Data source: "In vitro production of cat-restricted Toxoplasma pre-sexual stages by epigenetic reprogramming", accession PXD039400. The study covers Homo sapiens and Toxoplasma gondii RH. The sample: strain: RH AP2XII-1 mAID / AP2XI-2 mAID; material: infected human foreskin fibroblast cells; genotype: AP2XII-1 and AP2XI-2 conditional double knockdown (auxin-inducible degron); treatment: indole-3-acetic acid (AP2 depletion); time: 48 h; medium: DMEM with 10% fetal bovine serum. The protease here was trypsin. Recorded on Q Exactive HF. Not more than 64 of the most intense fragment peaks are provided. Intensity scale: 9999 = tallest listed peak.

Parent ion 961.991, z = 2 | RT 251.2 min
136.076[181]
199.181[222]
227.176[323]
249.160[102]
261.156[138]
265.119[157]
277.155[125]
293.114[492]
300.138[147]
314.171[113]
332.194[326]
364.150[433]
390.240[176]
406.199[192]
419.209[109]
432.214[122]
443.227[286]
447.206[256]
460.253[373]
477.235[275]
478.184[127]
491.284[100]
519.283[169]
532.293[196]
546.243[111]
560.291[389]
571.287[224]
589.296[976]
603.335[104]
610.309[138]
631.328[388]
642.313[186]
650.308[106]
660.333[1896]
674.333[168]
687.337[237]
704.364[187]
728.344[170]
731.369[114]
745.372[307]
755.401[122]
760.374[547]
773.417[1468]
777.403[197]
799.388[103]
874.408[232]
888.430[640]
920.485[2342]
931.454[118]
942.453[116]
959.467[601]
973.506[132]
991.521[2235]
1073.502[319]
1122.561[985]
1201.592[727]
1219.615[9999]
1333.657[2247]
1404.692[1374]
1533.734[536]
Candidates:
1) LLYEANPMAFLAEQAGGK (prob. 99%)
Modified residues: none
Matched intensity: 85%
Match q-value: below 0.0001
Protein: fructose-bisphosphatase (BN1205_004290, A0A0F7VES8)
Measured neutral mass: 1921.967 Da
Order taken from the database: G16-K18
What each peak is: 261.156 y3, 332.194 y4, 460.253 y5, 589.296 y6, 660.333 y7, 773.417 y8, 920.485 y9, 991.521 y10, 1122.561 y11, 1219.615 y12, 610.309 y12++, 1333.657 y13, 1404.692 y14, 1533.734 y15, 227.176 b2, 390.240 b3, 519.283 b4, 704.364 b6, 443.227 y5-NH3, 571.287 y6-H2O, 755.401 y8-H2O, 973.506 y10-H2O, 687.337 b6-NH3, 199.181 a2, 491.284 a4, 249.160 int(LY-CO), 265.119 int(YE-CO), 277.155 int(LY), 293.114 int(YE), 300.138 int(PMA), 314.171 int(LAE), 364.150 int(YEA), 406.199 int(LYE), 447.206 int(PMAF), 477.235 int(LYEA), 560.291 int(PMAFL), 631.328 int(PMAFLA), 136.076 immonium Y